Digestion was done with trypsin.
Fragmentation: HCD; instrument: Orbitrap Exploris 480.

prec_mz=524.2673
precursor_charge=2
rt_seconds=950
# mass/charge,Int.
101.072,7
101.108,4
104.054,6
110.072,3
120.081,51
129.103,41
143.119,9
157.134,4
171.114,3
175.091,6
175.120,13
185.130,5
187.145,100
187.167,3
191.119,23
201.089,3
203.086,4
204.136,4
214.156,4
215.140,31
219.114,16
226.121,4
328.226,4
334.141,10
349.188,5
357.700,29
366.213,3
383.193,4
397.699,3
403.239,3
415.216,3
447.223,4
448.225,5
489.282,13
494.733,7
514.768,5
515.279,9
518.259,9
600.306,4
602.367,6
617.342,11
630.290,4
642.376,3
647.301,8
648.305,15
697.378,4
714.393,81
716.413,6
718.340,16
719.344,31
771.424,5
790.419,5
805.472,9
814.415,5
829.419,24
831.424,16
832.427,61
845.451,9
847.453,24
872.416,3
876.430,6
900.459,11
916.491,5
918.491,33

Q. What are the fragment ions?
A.
175.120: y1 +R
489.282: y4 +SNI
617.342: y5 +Q
714.393: y6 +P
357.700: y6++
829.419: y7 +D
415.216: y7++
900.459: y8 +A
219.114: b2 +FA
334.141: b3 +D
600.306: y5-NH3
349.188: y6-NH3++
191.119: a2
101.072: immonium Q
120.081: immonium F

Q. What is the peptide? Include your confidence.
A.
1. FADPQSNIR | 99%